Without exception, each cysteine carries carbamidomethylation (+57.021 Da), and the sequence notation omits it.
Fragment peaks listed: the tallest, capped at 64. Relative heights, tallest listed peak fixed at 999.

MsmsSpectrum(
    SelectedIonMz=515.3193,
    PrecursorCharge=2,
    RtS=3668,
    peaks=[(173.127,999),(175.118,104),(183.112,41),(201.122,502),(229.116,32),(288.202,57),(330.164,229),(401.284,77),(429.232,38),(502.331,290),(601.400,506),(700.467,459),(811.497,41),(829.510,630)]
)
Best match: SLEVVTLLR
Estimated probability: 99%
Elemental formula: C46H84N12O14
Explained intensity: 100%
Bonds covered: 7 of 8
Order taken from the database: S1-L2
Fragment ions:
173.127 → a2
175.118 → y1
183.112 → b2-H2O
201.122 → b2
229.116 → int. EV
288.202 → y2
330.164 → b3
401.284 → y3
429.232 → b4
502.331 → y4
601.400 → y5
700.467 → y6
811.497 → y7-H2O
829.510 → y7

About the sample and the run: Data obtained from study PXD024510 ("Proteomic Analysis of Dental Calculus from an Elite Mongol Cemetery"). Proteolysis: trypsin. Spectra were acquired on Q Exactive.